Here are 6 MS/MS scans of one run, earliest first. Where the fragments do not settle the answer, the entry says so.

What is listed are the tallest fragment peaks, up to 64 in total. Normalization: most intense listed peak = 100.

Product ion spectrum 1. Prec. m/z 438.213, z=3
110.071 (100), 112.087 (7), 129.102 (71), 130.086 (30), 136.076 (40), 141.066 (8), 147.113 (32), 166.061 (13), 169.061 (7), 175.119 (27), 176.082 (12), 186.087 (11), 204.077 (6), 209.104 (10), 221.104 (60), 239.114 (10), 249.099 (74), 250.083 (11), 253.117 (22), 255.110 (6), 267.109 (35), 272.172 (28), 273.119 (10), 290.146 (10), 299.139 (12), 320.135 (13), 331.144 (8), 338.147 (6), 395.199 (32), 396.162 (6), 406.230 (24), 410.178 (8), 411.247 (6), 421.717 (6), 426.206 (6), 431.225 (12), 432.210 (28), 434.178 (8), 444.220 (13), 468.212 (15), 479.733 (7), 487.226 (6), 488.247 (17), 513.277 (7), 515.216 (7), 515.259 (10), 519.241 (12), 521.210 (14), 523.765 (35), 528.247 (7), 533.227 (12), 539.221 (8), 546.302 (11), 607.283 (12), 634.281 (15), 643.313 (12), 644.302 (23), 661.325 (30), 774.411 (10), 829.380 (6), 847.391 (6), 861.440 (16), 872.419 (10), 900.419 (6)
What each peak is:
* 147.113 = y1 +K
* 546.302 = y4 +RNE
* 661.325 = y5 +D
* 774.411 = y6 +I
* 861.440 = y7 +S
* 431.225 = y7^2
* 488.247 = y8^2 +N
* 523.765 = y9^2 +A
* 395.199 = y10^3 +H
* 267.109 = b2 +EH
* 338.147 = b3 +A
* 539.221 = b5 +NS
* 519.241 = b9^2
* 129.102 = y1-H2O
* 130.086 = y1-NH3
* 643.313 = y5-H2O
* 644.302 = y5-NH3
* 479.733 = y8-NH3^2
* 249.099 = b2-H2O
* 320.135 = b3-H2O
* 434.178 = b4-H2O
* 521.210 = b5-H2O
* 239.114 = a2
* 432.210 = precursor-H2O^3
* 186.087 = internal-AN
* 209.104 = internal-HA
* 255.110 = internal-ANS-H2O
* 273.119 = internal-ANS
* 410.178 = internal-HANS
* 110.071 = H immonium
* 112.087 = R-NH3 immonium
Top candidate: EHANSIDRNEK, probability 0.99

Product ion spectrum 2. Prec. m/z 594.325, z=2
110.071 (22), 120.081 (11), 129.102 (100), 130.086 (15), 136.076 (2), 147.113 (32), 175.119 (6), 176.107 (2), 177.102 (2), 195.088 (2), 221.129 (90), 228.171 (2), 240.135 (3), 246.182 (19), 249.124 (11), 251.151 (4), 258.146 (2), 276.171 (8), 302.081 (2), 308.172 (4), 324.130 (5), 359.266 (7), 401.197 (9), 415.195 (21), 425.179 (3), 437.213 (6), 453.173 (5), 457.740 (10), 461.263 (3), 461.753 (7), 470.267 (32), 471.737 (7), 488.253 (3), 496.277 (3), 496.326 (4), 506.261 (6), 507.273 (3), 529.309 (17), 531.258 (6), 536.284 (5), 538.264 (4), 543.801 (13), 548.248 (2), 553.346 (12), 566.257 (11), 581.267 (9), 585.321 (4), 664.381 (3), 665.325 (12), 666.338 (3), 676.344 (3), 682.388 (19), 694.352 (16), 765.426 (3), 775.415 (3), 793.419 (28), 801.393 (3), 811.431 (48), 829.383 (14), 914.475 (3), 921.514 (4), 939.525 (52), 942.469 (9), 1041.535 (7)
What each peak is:
* 147.113 = y1 +K
* 246.182 = y2 +V
* 359.266 = y3 +L
* 496.326 = y4 +H
* 553.346 = y5 +G
* 682.388 = y6 +E
* 811.431 = y7 +E
* 939.525 = y8 +K
* 470.267 = y8^2
* 543.801 = y9^2 +F
* 249.124 = b2 +TF
* 506.261 = b4 +KE
* 829.383 = b7 +EGH
* 415.195 = b7^2
* 942.469 = b8 +L
* 471.737 = b8^2
* 1041.535 = b9 +V
* 129.102 = y1-H2O
* 130.086 = y1-NH3
* 228.171 = y2-H2O
* 664.381 = y6-H2O
* 793.419 = y7-H2O
* 921.514 = y8-H2O
* 461.263 = y8-H2O^2
* 461.753 = y8-NH3^2
* 488.253 = b4-H2O
* 221.129 = a2
* 801.393 = a7
* 914.475 = a8
* 585.321 = precursor-H2O^2
* 195.088 = internal-GH
* 240.135 = internal-KE-H2O
* 251.151 = internal-HL
* 258.146 = internal-KE
* 276.171 = internal-FK
* 308.172 = internal-GHL
* 324.130 = internal-EGH
* 437.213 = internal-EGHL
* 453.173 = internal-EEGH
* 110.071 = H immonium
* 120.081 = F immonium
Top candidate: TFKEEGHLVK, probability 0.99

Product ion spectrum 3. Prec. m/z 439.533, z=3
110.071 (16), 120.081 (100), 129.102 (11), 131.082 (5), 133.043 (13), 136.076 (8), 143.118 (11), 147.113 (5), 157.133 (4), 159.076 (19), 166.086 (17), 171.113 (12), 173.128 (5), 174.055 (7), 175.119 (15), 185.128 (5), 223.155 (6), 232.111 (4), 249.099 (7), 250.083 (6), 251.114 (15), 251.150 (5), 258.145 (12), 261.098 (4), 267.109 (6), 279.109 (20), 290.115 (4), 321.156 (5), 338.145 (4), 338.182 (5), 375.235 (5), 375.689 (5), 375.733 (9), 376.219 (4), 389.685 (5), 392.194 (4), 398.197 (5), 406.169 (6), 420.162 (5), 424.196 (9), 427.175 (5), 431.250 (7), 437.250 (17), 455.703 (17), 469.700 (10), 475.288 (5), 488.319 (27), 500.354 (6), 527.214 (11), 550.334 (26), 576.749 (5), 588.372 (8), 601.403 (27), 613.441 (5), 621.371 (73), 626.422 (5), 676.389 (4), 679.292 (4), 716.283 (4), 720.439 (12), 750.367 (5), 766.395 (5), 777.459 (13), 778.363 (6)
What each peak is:
* 166.086 = y1 +F
* 171.113 = b2 +VA
* 321.156 = b6^2
* 778.363 = b7 +H
* 389.685 = b7^2
* 469.700 = b8^2 +C[+57.0215]
* 716.283 = y6-NH3
* 143.118 = a2
* 750.367 = a7
* 338.145 = internal-AEH
* 110.071 = H immonium
* 120.081 = F immonium
* 133.043 = C(cam) immonium
Top candidate: VAEHFGHC[+57.0215]VNF, probability 0.55

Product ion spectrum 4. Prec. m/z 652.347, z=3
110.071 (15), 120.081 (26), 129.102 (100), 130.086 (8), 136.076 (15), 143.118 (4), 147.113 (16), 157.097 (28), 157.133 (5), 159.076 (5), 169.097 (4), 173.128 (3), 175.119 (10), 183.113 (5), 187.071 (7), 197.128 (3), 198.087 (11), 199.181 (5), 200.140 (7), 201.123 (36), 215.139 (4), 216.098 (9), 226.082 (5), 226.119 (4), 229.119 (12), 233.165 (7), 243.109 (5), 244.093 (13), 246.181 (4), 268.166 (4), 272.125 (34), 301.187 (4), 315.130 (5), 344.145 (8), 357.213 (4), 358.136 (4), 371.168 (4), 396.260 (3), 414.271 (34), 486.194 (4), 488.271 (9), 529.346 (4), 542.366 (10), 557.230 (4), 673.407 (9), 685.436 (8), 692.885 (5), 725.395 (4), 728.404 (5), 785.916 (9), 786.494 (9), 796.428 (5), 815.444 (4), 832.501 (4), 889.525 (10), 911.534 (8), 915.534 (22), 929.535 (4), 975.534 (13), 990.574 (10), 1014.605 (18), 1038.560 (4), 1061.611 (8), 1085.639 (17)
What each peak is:
* 147.113 = y1 +K
* 246.181 = y2 +V
* 414.271 = y4 +PA
* 542.366 = y5 +K
* 673.407 = y6 +M
* 786.494 = y7 +L
* 915.534 = y8 +E
* 1014.605 = y9 +V
* 1085.639 = y10 +A
* 692.885 = y13^2 +GNQ
* 728.404 = y14^2 +A
* 785.916 = y15^2 +D
* 157.097 = b2 +GV
* 272.125 = b3 +D
* 130.086 = y1-NH3
* 396.260 = y4-H2O
* 129.102 = a2
* 159.076 = internal-DA-CO
* 169.097 = internal-PA
* 187.071 = internal-DA
* 201.123 = internal-DI-CO
* 229.119 = internal-DI
* 243.109 = internal-NQ
* 244.093 = internal-DAG
* 268.166 = internal-PAV
* 344.145 = internal-DID
* 358.136 = internal-DAGN
* 371.168 = internal-AGNQ
Top candidate: GVDIDAGNQAVELMKPAVK, probability 0.99

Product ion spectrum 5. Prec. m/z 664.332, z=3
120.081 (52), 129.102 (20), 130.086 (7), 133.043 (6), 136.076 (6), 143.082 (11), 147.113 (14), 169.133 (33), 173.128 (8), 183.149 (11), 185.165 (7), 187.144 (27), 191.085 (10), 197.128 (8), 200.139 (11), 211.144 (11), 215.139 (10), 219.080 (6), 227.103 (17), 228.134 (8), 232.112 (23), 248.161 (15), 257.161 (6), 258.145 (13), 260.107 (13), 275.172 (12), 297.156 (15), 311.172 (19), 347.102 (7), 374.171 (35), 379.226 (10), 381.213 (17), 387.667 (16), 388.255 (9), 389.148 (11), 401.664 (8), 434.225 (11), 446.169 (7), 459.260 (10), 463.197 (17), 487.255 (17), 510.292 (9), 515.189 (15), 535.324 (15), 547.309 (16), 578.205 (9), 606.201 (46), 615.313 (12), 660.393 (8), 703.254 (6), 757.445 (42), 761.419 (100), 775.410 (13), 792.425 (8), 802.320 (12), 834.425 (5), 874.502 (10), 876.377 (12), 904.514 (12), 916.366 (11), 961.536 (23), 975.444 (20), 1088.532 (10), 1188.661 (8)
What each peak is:
* 147.113 = y1 +K
* 275.172 = y2 +Q
* 388.255 = y3 +I
* 535.324 = y4 +F
* 761.419 = y6 +PE
* 381.213 = y6^2
* 874.502 = y7 +I
* 961.536 = y8 +S
* 1188.661 = y10 +NI
* 260.107 = b2 +C[+57.0215]V
* 389.148 = b3 +E
* 446.169 = b4 +G
* 606.201 = b5 +C[+57.0215]
* 703.254 = b6 +P
* 802.320 = b7 +V
* 916.366 = b8 +N
* 129.102 = y1-H2O
* 130.086 = y1-NH3
* 257.161 = y2-H2O
* 258.145 = y2-NH3
* 133.043 = a1
* 232.112 = a2
* 578.205 = a5
* 169.133 = internal-PV-CO
* 183.149 = internal-IP-CO
* 197.128 = internal-PV
* 200.139 = internal-NI-CO
* 211.144 = internal-IP
* 227.103 = internal-PE
* 228.134 = internal-NI
* 311.172 = internal-PVN
* 347.102 = internal-EGC[+57.0215]
* 374.171 = internal-PEF
* 487.255 = internal-IPEF
* 615.313 = internal-PEFIQ
* 120.081 = F immonium
Top candidate: C[+57.0215]VEGC[+57.0215]PVNISIPEFIQK as its M+1 isotope, probability 0.99

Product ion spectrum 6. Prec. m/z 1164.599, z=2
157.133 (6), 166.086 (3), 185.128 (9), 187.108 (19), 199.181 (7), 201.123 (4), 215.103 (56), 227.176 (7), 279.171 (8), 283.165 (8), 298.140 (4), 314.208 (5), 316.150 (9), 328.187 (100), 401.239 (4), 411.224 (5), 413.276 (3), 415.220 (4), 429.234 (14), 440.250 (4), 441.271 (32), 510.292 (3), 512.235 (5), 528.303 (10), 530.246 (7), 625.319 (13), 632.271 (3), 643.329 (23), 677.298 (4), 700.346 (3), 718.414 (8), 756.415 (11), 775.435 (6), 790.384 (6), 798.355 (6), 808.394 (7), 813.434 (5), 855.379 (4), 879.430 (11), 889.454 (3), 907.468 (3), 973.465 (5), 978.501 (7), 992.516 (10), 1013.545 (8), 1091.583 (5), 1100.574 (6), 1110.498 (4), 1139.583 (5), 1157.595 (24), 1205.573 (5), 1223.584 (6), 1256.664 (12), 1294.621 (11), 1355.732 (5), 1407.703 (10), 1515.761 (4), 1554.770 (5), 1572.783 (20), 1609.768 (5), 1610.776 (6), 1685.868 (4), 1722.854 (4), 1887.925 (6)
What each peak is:
* 166.086 = y1 +F
* 279.171 = y2 +L
* 718.414 = y7
* 775.435 = y8 +G
* 1013.545 = y10 +HT
* 1100.574 = y11 +S
* 1157.595 = y12 +G
* 1256.664 = y13 +V
* 1355.732 = y14 +V
* 1515.761 = y15 +C[+57.0215]
* 1572.783 = y16 +G
* 1685.868 = y17 +I
* 1887.925 = y19 +SD
* 215.103 = b2 +DV
* 328.187 = b3 +I
* 441.271 = b4 +I
* 528.303 = b5 +S
* 643.329 = b6 +D
* 756.415 = b7 +I
* 813.434 = b8 +G
* 973.465 = b9 +C[+57.0215]
* 1610.776 = b16
* 1139.583 = y12-H2O
* 1554.770 = y16-H2O
* 510.292 = b5-H2O
* 625.319 = b6-H2O
* 187.108 = a2
* 413.276 = a4
* 157.133 = internal-IA-CO
* 185.128 = internal-IA
* 199.181 = internal-II-CO
* 201.123 = internal-IS
* 227.176 = internal-II
* 298.140 = internal-ISD-H2O
* 314.208 = internal-IIS
* 316.150 = internal-ISD
* 429.234 = internal-IISD
* 440.250 = internal-PGTIA
Top candidate: DVIISDIGC[+57.0215]VVGSHTGPGTIALF, probability 0.99

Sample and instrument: Protein digestion was performed with trypsin. Recorded with HCD fragmentation (instrument: Orbitrap Exploris 480).